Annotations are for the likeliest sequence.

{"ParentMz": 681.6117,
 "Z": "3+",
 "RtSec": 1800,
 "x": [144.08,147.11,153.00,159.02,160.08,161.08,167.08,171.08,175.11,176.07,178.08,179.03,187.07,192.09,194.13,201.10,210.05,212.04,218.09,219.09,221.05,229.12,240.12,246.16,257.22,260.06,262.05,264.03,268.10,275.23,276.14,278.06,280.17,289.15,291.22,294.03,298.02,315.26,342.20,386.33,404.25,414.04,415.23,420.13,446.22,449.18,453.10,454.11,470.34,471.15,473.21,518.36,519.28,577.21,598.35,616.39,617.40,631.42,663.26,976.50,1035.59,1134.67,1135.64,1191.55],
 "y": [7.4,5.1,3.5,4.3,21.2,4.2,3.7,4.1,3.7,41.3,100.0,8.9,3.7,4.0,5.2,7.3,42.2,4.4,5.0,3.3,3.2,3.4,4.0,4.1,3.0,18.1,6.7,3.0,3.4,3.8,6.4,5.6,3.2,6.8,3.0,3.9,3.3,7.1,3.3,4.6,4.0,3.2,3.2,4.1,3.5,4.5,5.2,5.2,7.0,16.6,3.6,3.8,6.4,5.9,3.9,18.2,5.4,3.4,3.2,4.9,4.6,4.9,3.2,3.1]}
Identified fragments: 147.11 = y1; 257.22 = y2-H2O; 260.06 = y4(2+); 275.23 = y2; 386.33 = y3-H2O; 404.25 = y3; 449.18 = b3; 518.36 = y8(2+); 519.28 = y4; 577.21 = b5; 598.35 = y5-H2O; 616.39 = y5; 617.40 = y5 M+1; 1035.59 = y8; 1134.67 = y9; 1135.64 = y9 M+1
Ranked matches:
- C[Carbamidomethyl]C[Carbamidomethyl]QAGC[Carbamidomethyl]ATVC[Carbamidomethyl]QMPN[Deamidated]EKK - probable
Mods: carbamidomethylation on C1, carbamidomethylation on C2, carbamidomethylation on C6, carbamidomethylation on C10 and deamidation on N14; Mass error: -0.8 ppm; Intensity explained: 19%; Cleavages seen: 9 of 16; Measured neutral mass: 2041.813 Da

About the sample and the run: Proteins were cut into peptides with trypsin. MS2 fragmentation method: HCD. Expect fragment mass errors of up to 0.5 m/z.